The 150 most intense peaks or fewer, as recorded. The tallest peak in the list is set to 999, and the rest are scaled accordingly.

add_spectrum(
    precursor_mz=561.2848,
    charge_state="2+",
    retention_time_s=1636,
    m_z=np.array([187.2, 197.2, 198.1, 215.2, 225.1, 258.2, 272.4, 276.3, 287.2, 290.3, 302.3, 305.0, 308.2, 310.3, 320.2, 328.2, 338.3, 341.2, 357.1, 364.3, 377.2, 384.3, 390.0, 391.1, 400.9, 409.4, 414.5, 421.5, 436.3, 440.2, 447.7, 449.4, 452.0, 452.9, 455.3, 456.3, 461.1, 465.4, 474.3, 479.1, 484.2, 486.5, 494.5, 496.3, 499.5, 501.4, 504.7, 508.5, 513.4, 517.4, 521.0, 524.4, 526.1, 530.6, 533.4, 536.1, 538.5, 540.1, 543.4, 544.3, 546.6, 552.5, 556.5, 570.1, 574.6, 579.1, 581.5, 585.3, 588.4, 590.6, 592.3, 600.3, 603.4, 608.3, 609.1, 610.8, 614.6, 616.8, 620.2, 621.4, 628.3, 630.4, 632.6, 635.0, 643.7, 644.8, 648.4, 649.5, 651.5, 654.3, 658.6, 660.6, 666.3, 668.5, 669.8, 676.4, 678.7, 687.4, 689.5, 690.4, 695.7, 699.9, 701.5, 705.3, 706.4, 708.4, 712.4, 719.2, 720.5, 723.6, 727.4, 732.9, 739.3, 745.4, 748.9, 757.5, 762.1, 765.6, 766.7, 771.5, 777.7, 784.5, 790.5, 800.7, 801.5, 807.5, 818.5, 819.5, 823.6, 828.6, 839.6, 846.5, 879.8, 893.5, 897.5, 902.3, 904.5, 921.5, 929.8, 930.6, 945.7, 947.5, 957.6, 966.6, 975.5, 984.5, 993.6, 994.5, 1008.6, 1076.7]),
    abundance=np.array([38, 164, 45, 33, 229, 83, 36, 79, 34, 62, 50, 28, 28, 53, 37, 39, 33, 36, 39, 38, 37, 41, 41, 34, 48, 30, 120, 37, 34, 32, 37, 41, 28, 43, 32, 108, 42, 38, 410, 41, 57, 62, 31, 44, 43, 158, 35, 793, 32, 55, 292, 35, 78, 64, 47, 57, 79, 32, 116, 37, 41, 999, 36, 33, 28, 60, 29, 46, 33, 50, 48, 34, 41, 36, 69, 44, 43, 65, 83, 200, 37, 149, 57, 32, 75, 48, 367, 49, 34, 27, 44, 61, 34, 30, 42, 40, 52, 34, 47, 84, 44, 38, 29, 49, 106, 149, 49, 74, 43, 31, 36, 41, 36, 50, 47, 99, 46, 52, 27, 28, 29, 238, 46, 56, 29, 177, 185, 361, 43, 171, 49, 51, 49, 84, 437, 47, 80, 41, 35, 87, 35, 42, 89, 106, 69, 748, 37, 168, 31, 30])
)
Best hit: HSLYFPTEK, probability 99%
PTMs: none
Formula: C53H76N12O15
Theoretical neutral mass: 1120.5553 Da
Error: -0.2 ppm
Bond coverage: 8 of 8
Observed mass: 1120.555 Da
Annotated peaks: 276.3 = y2; 377.2 = y3; 474.3 = y4; 621.4 = y5; 784.5 = y6; 897.5 = y7; 984.5 = y8; 225.1 = b2; 501.4 = b4; 648.4 = b5; 745.4 = b6; 846.5 = b7; 975.5 = b8; 258.2 = y2-H2O; 456.3 = y4-H2O; 603.4 = y5-H2O; 966.6 = y8-H2O; 630.4 = b5-H2O; 727.4 = b6-H2O; 197.2 = a2; 818.5 = a7; 552.5 = precursor-H2O 2+; 649.5 = b5 isotope

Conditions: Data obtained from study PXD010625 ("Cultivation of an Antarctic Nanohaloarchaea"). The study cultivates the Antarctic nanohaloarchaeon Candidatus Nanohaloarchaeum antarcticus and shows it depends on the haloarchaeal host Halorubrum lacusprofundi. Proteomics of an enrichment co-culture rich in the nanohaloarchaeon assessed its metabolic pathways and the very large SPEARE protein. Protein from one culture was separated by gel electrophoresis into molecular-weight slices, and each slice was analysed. Sample conditions: run type: fraction series; organism: Candidatus Nanohaloarchaeum antarcticus with Halorubrum lacusprofundi (enrichment co-culture); material: cells (whole cell protein extract); extract: SDS-PAGE gel slice, in-gel trypsin digest; fraction: gel slice 52-95 kDa. The protease used was trypsin. For these measurements the instrument was Orbitrap Fusion Lumos. The fragment scans are low resolution (about ±0.5 m/z).